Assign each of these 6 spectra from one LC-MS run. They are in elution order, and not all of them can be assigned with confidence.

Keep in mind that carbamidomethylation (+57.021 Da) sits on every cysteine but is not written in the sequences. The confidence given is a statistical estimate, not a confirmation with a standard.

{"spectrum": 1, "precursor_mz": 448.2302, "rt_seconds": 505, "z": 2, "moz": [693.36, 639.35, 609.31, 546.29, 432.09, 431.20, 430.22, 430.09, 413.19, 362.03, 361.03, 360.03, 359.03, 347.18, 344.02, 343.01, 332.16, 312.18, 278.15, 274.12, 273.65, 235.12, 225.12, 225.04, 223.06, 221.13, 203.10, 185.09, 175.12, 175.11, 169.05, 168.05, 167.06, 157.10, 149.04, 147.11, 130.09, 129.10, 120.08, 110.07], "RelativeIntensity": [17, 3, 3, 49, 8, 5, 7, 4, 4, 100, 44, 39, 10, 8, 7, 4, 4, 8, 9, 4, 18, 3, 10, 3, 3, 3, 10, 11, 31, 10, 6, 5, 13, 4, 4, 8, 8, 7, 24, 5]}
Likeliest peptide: TTFPHHR [low, 60%]
Marked peaks:
- Imm-H, 110.07
- Imm-F, 120.08
- a2, 175.11
- y1, 175.12
- b2-H2O, 185.09
- b2, 203.10
- y4++, 273.65
- y2, 312.18
- b3-H2O, 332.16
- y5++, 347.18
- y4, 546.29
- y5, 693.36

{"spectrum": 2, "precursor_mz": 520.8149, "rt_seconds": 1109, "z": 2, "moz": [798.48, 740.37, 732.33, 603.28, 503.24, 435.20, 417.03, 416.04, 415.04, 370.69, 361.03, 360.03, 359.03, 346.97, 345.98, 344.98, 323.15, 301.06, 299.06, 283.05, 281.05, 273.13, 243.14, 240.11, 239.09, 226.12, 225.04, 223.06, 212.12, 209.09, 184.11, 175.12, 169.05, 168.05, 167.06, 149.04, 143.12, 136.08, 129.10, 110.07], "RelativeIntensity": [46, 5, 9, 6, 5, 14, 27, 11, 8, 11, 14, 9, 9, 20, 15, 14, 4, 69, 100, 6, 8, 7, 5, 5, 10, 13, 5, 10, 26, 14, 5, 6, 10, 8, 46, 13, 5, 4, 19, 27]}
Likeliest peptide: NKPAVVSVAR [low, 40%]
Marked peaks:
- y1, 175.12
- b2-NH3, 226.12
- b2, 243.14
- y8, 798.48

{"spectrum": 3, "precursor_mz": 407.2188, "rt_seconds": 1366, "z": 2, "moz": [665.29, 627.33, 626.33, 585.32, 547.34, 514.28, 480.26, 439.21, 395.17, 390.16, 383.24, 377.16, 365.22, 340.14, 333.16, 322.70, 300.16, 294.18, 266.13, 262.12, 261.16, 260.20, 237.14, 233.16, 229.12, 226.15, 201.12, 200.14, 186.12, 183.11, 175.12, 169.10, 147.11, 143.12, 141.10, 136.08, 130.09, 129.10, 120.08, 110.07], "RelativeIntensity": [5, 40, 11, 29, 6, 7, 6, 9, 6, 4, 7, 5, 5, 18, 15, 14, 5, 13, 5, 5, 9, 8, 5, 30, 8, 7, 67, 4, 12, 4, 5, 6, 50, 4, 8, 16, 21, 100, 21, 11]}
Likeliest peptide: DIAMHVK [moderate, 80%]
Marked peaks:
- Imm-H, 110.07
- y1-H2O, 129.10
- y1-NH3, 130.09
- y1, 147.11
- a2, 201.12
- b2, 229.12
- internal-AMH, 340.14
- y3, 383.24
- internal-AMHV, 439.21
- y4, 514.28
- y5, 585.32

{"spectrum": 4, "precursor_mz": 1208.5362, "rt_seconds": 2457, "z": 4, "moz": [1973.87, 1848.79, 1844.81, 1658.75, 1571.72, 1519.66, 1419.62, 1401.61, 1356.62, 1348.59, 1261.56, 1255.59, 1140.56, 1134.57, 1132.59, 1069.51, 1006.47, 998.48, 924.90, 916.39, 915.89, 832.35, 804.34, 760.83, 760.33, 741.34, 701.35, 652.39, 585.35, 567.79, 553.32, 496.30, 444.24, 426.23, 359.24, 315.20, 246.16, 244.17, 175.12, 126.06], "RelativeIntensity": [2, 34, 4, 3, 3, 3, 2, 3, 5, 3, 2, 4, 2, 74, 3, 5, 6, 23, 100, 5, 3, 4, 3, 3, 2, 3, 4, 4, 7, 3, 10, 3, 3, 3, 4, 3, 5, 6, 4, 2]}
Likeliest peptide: not identified

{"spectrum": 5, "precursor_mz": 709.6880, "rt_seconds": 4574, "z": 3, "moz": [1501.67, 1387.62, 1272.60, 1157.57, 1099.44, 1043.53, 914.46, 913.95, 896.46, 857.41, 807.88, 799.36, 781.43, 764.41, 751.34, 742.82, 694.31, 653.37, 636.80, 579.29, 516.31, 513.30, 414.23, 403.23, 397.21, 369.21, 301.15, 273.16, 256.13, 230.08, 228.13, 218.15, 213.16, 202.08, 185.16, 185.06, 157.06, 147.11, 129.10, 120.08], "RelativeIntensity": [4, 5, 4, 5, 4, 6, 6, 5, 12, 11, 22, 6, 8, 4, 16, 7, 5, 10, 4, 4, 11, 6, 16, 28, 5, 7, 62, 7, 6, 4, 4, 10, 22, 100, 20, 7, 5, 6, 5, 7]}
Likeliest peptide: unassigned

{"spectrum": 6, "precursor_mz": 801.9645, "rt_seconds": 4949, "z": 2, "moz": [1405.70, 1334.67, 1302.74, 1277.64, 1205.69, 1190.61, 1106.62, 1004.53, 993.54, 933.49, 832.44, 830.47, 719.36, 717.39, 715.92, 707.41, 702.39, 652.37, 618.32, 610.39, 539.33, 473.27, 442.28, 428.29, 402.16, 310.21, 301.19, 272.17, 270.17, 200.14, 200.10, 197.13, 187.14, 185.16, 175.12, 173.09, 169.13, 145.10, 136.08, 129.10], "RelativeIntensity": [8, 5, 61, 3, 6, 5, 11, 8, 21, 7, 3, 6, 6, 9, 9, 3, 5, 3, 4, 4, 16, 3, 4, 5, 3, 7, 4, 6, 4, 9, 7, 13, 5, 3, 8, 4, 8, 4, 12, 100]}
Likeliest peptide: unknown

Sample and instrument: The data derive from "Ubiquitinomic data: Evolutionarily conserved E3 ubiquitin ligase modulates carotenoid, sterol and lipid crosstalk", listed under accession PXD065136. The biological material was derived from Phaffia rhodozyma. The study asks how the E3 ubiquitin ligase PTR1 regulates carotenoid, sterol and lipid metabolism in the astaxanthin-producing yeast Xanthophyllomyces dendrorhous. Ubiquitinated peptides from wild-type strain CBS 6938 cells were compared with those from a PTR1-disrupted mutant. Sample details: strain: CBS 6938; genotype: wild type; material: cells; time: 12 h culture; extract: K-ε-GG ubiquitin remnant peptide enrichment. The peptides come from proteins digested with trypsin. The spectra come from Q Exactive HF-X, and fragmentation was by HCD.